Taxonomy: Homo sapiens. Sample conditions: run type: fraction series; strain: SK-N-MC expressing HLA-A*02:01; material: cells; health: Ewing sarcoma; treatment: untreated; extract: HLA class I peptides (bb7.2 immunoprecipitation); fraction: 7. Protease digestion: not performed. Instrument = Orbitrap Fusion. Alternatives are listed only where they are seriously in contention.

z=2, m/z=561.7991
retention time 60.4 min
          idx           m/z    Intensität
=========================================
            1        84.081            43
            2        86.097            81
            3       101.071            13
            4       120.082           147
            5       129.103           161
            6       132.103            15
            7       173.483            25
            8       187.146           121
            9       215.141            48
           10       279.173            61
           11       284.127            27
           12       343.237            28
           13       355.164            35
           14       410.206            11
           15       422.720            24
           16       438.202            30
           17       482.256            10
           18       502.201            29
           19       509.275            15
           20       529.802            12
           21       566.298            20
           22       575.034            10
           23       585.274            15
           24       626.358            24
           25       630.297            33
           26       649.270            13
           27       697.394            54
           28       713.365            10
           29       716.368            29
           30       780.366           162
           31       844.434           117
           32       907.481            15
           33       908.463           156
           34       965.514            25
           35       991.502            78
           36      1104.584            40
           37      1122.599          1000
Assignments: K-NH3 immonium = 84.08, L/I immonium = 86.10, F immonium = 120.08, y1 = 132.10, a2 = 187.15, b2 = 215.14, y2 = 279.17, PGE internal = 284.13, b3 = 343.24, PGEA internal = 355.16, b8²⁺ = 422.72, PGEAM[+15.9949] internal = 502.20, precursor-CH4SO²⁺ = 529.80, b6 = 626.36, PGEAM[+15.9949]F internal = 649.27, b7 = 697.39, y7-CH4SO = 716.37, y7 = 780.37, b8 = 844.43, y8 = 908.46, b9 = 991.50, precursor = 1122.60
Candidate peptides:
* TLKPGEAM[+15.9949]FL (prob. 99%)
Theoretical neutral mass: 1121.5791 Da | Share of listed intensity explained: 84% | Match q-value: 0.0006 | Source protein: Mannose-6-phosphate isomerase (MPI, P34949) | Position in protein: 261-270 | Measured neutral mass: 1121.584 Da